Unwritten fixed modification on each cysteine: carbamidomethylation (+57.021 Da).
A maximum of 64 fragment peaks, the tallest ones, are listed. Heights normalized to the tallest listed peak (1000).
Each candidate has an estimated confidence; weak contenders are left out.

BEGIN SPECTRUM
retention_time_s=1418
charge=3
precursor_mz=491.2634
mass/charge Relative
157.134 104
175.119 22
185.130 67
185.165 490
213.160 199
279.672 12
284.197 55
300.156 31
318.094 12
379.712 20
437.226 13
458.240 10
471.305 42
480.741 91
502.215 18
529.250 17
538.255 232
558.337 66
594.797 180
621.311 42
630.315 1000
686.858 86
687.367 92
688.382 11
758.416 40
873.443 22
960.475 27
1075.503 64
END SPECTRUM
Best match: VIAIDSDAESPAKR
Posterior probability: 99%
Competing matches: none
Calculated mass: 1470.7678 Da; Precursor error: +0.4 ppm; Matched intensity: 96%; Bonds covered: 10 of 13; Precursor neutral mass: 1470.768 Da; Order taken from the database: A8-E9, P11-K13
Peak identities: int. IA-CO = 157.134 | y1 = 175.119 | int. IA = 185.130 | a2 = 185.165 | b2 = 213.160 | y5++ = 279.672 | b3 = 284.197 | int. AID = 300.156 | int. DSD = 318.094 | y7++ = 379.712 | y8++ = 437.226 | y13+++ = 458.240 | y4 = 471.305 | y9++ = 480.741 | y10-H2O++ = 529.250 | y10++ = 538.255 | y5 = 558.337 | y11++ = 594.797 | y12-H2O++ = 621.311 | y12++ = 630.315 | y13++ = 686.858 | y7 = 758.416 | y8 = 873.443 | y9 = 960.475 | y10 = 1075.503

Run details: Recorded for this sample: run type: standard. Fragmented using HCD. Source: synthetic peptides.